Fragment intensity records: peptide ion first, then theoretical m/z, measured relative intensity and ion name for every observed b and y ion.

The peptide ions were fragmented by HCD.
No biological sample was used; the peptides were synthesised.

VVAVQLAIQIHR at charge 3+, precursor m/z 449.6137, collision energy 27
```
175.119 | 220 = y1
199.144 | 470 = b2
270.181 | 150 = b3
312.178 | 190 = y2
425.262 | 150 = y3
425.767 | 120 = y7^2
489.796 | 300 = y8^2
539.330 | 290 = y9^2
553.320 | 430 = y4
574.849 | 999 = y10^2
624.383 | 200 = y11^2
666.405 | 360 = y5
737.442 | 699 = y6
850.526 | 490 = y7
978.584 | 230 = y8
```

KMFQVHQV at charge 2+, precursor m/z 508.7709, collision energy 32
```
118.086 | 38 = y1
246.145 | 288 = y2
260.143 | 154 = b2
383.204 | 979 = y3
386.202 | 384 = b6^2
450.231 | 346 = b7^2
482.272 | 250 = y4
610.331 | 192 = y5
634.338 | 269 = b5
757.399 | 845 = y6
771.397 | 999 = b6
888.440 | 596 = y7
```

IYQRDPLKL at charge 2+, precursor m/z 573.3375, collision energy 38
```
132.102 | 40 = y1
260.197 | 519 = y2
277.155 | 70 = b2
338.674 | 110 = b5^2
373.281 | 40 = y3
387.201 | 30 = b6^2
405.213 | 40 = b3
470.334 | 100 = y4
507.790 | 20 = b8^2
516.795 | 70 = y8^2
561.314 | 180 = b4
676.341 | 999 = b5
741.462 | 50 = y6
773.394 | 310 = b6
869.520 | 190 = y7
886.478 | 569 = b7
1014.573 | 50 = b8
1032.584 | 250 = y8
```

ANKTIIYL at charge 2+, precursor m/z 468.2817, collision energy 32
```
132.102 | 749 = y1
186.087 | 55 = b2
295.165 | 999 = y2
314.182 | 222 = b3
415.230 | 194 = b4
528.314 | 527 = b5
641.398 | 555 = b6
750.476 | 55 = y6
804.461 | 83 = b7
```

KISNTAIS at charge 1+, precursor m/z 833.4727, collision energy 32
```
242.186 | 100 = b2
329.218 | 130 = b3
443.261 | 120 = b4
544.309 | 180 = b5
615.346 | 759 = b6
728.430 | 999 = b7
```

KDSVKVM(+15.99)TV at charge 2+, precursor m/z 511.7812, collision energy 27
```
118.086 | 30 = y1
219.134 | 293 = y2
244.129 | 252 = b2
331.161 | 50 = b3
366.169 | 151 = y3
402.718 | 101 = b7^2
430.230 | 182 = b4
453.242 | 353 = b8^2
465.238 | 91 = y4
558.325 | 141 = b5
593.333 | 232 = y5
657.393 | 141 = b6
692.401 | 101 = y6
779.433 | 534 = y7
804.428 | 172 = b7
894.460 | 999 = y8
905.476 | 20 = b8
```

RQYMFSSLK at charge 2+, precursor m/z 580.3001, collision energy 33
```
147.113 | 849 = y1
260.197 | 280 = y2
285.167 | 60 = b2
290.139 | 40 = b4^2
347.229 | 150 = y3
363.673 | 40 = b5^2
407.189 | 40 = b6^2
434.261 | 100 = y4
448.230 | 220 = b3
579.271 | 619 = b4
581.329 | 60 = y5
712.370 | 20 = y6
726.339 | 330 = b5
813.371 | 300 = b6
875.433 | 30 = y7
900.403 | 999 = b7
1003.492 | 20 = y8
1013.487 | 320 = b8
```

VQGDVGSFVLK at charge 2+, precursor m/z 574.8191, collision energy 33
```
147.113 | 150 = y1
228.134 | 350 = b2
260.197 | 150 = y2
285.156 | 30 = b3
359.265 | 100 = y3
375.231 | 20 = y7^2
400.183 | 60 = b4
506.334 | 80 = y4
525.285 | 30 = y10^2
593.366 | 70 = y5
650.387 | 430 = y6
749.456 | 240 = y7
790.373 | 20 = b8
864.483 | 100 = y8
921.504 | 999 = y9
1049.563 | 50 = y10
```

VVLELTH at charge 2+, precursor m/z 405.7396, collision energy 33
```
156.077 | 999 = y1
199.144 | 310 = b2
257.124 | 609 = y2
306.671 | 20 = y5^2
370.208 | 250 = y3
499.251 | 190 = y4
612.335 | 430 = y5
711.404 | 80 = y6
```

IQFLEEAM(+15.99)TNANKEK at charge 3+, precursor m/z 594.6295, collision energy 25
```
147.113 | 10 = y1
242.150 | 250 = b2
389.218 | 40 = b3
511.750 | 20 = y9^2
640.793 | 100 = y11^2
697.335 | 150 = y12^2
770.869 | 999 = y13^2
804.421 | 10 = y7
834.898 | 140 = y14^2
1151.536 | 10 = y10
```

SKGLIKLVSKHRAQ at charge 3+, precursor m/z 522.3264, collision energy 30
```
147.076 | 280 = y1
216.134 | 160 = b2
256.140 | 60 = y4^2
273.156 | 10 = b3
320.188 | 10 = y5^2
363.704 | 50 = y6^2
374.215 | 80 = y3
386.240 | 20 = b4
413.238 | 30 = y7^2
420.289 | 10 = b8^2
469.780 | 30 = y8^2
511.274 | 190 = y4
527.853 | 30 = b10^2
533.828 | 100 = y9^2
590.370 | 130 = y10^2
627.419 | 10 = b6
639.369 | 30 = y5
646.912 | 50 = y11^2
675.422 | 999 = y12^2
726.401 | 120 = y6
739.470 | 10 = y13^2
740.503 | 20 = b7
825.469 | 50 = y7
839.571 | 30 = b8
938.553 | 30 = y8
```

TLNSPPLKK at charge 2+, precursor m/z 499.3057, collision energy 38
```
147.113 | 260 = y1
215.139 | 240 = b2
275.208 | 190 = y2
291.702 | 50 = y5^2
485.345 | 210 = y4
582.397 | 999 = y5
669.429 | 310 = y6
783.472 | 440 = y7
```

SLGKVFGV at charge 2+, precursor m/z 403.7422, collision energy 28
```
118.086 | 60 = y1
175.108 | 80 = y2
201.123 | 170 = b2
322.176 | 60 = y3
360.226 | 40 = y7^2
386.240 | 10 = b4
421.245 | 60 = y4
485.308 | 30 = b5
549.340 | 30 = y5
606.361 | 999 = y6
632.377 | 30 = b6
689.398 | 50 = b7
719.445 | 40 = y7
```

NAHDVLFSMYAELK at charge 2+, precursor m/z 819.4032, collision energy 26
```
147.113 | 80 = y1
260.197 | 140 = y2
323.146 | 180 = b3
389.239 | 50 = y3
438.173 | 200 = b4
460.277 | 80 = y4
537.242 | 250 = b5
589.769 | 30 = b10^2
623.340 | 70 = y5
625.287 | 40 = b11^2
650.326 | 180 = b6
689.808 | 30 = b12^2
726.863 | 999 = y12^2
754.380 | 50 = y6
762.382 | 90 = y13^2
797.394 | 110 = b7
841.412 | 150 = y7
884.426 | 30 = b8
988.481 | 300 = y8
1015.467 | 50 = b9
1101.565 | 340 = y9
1178.530 | 40 = b10
1200.633 | 180 = y10
1249.567 | 40 = b11
1315.660 | 310 = y11
1378.610 | 80 = b12
1452.719 | 30 = y12
1491.694 | 10 = b13
```